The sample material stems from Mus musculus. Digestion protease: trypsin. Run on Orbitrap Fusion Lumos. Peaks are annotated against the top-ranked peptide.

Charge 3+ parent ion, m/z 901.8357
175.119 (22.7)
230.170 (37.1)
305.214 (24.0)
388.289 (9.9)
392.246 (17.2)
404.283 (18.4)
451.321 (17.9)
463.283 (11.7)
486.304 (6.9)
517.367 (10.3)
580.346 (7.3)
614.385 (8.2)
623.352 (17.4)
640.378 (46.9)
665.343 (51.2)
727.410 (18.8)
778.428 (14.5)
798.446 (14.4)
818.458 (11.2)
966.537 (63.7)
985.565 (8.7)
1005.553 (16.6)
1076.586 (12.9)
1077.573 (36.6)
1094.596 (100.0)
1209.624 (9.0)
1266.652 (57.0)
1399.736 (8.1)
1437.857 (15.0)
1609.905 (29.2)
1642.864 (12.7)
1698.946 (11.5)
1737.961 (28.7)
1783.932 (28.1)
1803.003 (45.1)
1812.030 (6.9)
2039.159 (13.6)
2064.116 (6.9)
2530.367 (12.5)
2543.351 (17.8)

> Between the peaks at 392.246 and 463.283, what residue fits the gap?
Measured gap 71.037 versus residue mass 71.037: a match to alanine (A).

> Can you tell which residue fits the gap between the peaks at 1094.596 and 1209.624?
The gap comes to 115.028. The residue that fits is aspartate (D), residue mass 115.027.

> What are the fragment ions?
175.119 is y1 | 486.304 is y4 | 640.378 is y6 | 727.410 is y7 | 798.446 is y8 | 966.537 is y10 | 1094.596 is y11 | 1209.624 is y12 | 1266.652 is y13 | 1698.946 is y14 | 1812.030 is y15 | 2039.159 is y17 | 392.246 is b1 | 463.283 is b2 | 665.343 is b4 | 778.428 is b5 | 1005.553 is b7 | 1437.857 is b8 | 1609.905 is b10 | 1737.961 is b11 | 2064.116 is b15 | 623.352 is y6-NH3 | 1076.586 is y11-H2O | 1077.573 is y11-NH3 | 305.214 is tag ion

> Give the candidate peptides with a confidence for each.
(+304.21)-SASDINLK(+304.21)GDQPAASPGPTLR 0.99

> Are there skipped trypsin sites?
The enzyme failed to cut after K8, giving a count of 1.

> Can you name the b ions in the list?
b1, b2, b4, b5, b7, b8, b10, b11 and b15.